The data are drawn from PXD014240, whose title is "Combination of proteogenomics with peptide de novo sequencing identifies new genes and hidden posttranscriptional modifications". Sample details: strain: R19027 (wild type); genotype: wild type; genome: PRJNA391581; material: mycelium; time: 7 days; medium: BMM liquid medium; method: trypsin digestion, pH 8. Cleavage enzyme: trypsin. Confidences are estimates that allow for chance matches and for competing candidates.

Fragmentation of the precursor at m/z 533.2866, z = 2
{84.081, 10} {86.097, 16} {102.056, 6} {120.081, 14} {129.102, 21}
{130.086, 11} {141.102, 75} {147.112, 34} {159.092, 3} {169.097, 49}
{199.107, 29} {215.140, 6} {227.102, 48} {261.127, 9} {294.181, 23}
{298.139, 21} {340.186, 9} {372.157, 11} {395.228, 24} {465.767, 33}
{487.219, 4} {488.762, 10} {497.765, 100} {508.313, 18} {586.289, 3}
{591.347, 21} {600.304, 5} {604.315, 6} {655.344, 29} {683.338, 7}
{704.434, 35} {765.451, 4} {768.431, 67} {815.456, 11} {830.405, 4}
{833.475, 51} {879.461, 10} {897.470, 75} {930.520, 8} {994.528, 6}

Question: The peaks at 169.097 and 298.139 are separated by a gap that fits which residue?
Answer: The distance between the peaks is 129.042, which fits the residue mass of glutamate (E), 129.043.

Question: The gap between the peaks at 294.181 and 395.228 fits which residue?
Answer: Gap 101.047: threonine (T), residue mass 101.048.

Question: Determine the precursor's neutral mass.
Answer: A neutral mass of 1064.559 Da follows from (m/z − 1.00728) × 2.

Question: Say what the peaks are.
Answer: 84.081 = imm K-NH3, 86.097 = imm L/I, 102.056 = imm E, 120.081 = imm F, 129.102 = y1-H2O, 130.086 = y1-NH3, 141.102 = a2, 147.112 = y1, 169.097 = b2, 199.107 = int(PE-CO), 215.140 = int(LT), 227.102 = int(PE), 261.127 = int(IM[Oxidation]), 294.181 = y2, 298.139 = b3, 340.186 = int(PEI), 395.228 = y3, 465.767 = y8-CH4SO^2, 487.219 = int(PEIM[Oxidation]), 488.762 = y8-H2O^2, 497.765 = y8^2, 508.313 = y4, 591.347 = y5-CH4SO, 600.304 = int(PEIM[Oxidation]L), 655.344 = y5, 704.434 = y6-CH4SO, 768.431 = y6, 833.475 = y7-CH4SO, 879.461 = y7-H2O, 897.470 = y7, 994.528 = y8

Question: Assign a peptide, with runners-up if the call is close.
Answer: APEIM[Oxidation]LTFK
Confidence: very strong

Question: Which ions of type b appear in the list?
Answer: b2 and b3.

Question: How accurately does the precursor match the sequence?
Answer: Compared with the calculated m/z (533.2861), the error amounts to +1.0 ppm.

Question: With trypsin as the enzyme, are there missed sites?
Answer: No missed sites.

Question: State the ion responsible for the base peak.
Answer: You are looking at y8^2 at m/z 497.765, which corresponds to the last 8 residues (PEIMLTFK), charge 2+.